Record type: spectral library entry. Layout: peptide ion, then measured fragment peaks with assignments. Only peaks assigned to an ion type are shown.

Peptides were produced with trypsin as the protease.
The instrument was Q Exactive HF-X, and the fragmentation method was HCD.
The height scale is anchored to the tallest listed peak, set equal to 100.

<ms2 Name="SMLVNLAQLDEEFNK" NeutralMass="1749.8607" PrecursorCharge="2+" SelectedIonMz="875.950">
<peakList>
<Peak mass="101.07" ab="9" annotation="immonium Q"/>
<Peak mass="120.08" ab="17" annotation="immonium F"/>
<Peak mass="129.10" ab="20" annotation="y1-H2O"/>
<Peak mass="147.11" ab="14" annotation="y1"/>
<Peak mass="191.09" ab="30" annotation="a2"/>
<Peak mass="214.12" ab="11" annotation="internal VN"/>
<Peak mass="219.08" ab="86" annotation="b2"/>
<Peak mass="228.14" ab="10" annotation="internal NL"/>
<Peak mass="261.16" ab="15" annotation="y2"/>
<Peak mass="327.21" ab="20" annotation="internal LVN"/>
<Peak mass="332.17" ab="100" annotation="b3"/>
<Peak mass="403.24" ab="8" annotation="a4"/>
<Peak mass="408.23" ab="18" annotation="y3"/>
<Peak mass="431.24" ab="15" annotation="b4"/>
<Peak mass="537.27" ab="14" annotation="y4"/>
<Peak mass="545.28" ab="9" annotation="b5"/>
<Peak mass="641.34" ab="8" annotation="b6-NH3"/>
<Peak mass="658.37" ab="14" annotation="b6"/>
<Peak mass="666.32" ab="15" annotation="y5"/>
<Peak mass="781.35" ab="24" annotation="y6"/>
<Peak mass="1005.46" ab="15" annotation="y8-NH3"/>
<Peak mass="1022.49" ab="32" annotation="y8"/>
<Peak mass="1093.53" ab="81" annotation="y9"/>
<Peak mass="1206.61" ab="24" annotation="y10"/>
<Peak mass="1303.63" ab="9" annotation="y11-NH3"/>
<Peak mass="1320.66" ab="56" annotation="y11"/>
<Peak mass="1419.73" ab="16" annotation="y12"/>
</peakList>
</ms2>
Assignment confidence: high, 99%